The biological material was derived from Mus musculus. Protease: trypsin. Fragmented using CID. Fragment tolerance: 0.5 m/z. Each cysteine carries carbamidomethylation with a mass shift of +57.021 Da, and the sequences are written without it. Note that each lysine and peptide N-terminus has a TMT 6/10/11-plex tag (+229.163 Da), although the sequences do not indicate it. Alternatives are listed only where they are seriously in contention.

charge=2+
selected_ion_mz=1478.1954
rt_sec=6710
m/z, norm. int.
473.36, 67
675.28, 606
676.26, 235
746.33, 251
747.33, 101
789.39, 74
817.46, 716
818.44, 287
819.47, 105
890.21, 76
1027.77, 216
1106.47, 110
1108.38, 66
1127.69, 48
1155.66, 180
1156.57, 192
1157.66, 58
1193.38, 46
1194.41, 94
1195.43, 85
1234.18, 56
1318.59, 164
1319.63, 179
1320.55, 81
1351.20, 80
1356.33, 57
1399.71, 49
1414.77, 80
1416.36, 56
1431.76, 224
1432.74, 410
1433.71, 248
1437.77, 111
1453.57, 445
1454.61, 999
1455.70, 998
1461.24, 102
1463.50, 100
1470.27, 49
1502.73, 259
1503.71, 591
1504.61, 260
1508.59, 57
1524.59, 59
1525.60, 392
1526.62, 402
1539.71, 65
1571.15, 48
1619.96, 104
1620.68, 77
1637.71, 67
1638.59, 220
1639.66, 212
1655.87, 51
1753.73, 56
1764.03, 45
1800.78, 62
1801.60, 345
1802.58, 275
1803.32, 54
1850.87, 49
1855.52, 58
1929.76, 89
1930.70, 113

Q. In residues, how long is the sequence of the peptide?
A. A total of 25 residues.

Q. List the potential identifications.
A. ATASDAAPLQYLAPYSGCSMGEYFR [99%]

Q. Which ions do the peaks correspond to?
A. 1106.47 is y9, 1193.38 is y10, 1356.33 is y11, 1453.57 is y12, 1524.59 is y13, 1637.71 is y14, 1800.78 is y15, 473.36 is b3, 675.28 is b5, 746.33 is b6, 817.46 is b7, 1027.77 is b9, 1155.66 is b10, 1318.59 is b11, 1431.76 is b12, 1502.73 is b13, 1620.68 is y14-17, 1414.77 is b12-17, 789.39 is a7, 1127.69 is a10, 676.26 is b5 isotope, 747.33 is b6 isotope, 818.44 is b7 isotope

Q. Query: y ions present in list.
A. y9, y10, y11, y12, y13, y14 and y15.